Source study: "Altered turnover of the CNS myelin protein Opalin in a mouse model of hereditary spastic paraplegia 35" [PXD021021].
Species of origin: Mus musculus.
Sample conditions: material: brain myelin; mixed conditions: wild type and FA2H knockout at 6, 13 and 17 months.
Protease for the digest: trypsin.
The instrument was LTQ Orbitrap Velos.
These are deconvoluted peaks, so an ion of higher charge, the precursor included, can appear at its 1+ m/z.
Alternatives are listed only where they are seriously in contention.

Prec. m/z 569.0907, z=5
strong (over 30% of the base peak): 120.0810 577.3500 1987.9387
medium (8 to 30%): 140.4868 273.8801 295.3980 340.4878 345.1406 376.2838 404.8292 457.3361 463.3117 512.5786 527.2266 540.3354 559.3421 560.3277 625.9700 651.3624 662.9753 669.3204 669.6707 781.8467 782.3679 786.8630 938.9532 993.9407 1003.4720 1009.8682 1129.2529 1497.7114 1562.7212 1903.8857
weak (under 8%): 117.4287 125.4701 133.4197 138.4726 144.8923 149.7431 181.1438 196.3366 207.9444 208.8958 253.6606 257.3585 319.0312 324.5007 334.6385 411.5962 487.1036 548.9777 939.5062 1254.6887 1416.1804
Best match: [+229.1629]-FSEHFSIHC[+71.0371]C[+71.0371]PPFTFLNSK[+229.1629]
Reliability: 60%
Not ruled out: other (prob. 40%)
Neutral mass: 2840.417 Da
Fragment matches: imm(F) at 120.0810; y2 at 463.3117; y3-18 at 559.3421; y3-17 at 560.3277; y3 at 577.3500; b10^2+ at 781.8467; b10 at 1562.7212; b13 at 1903.8857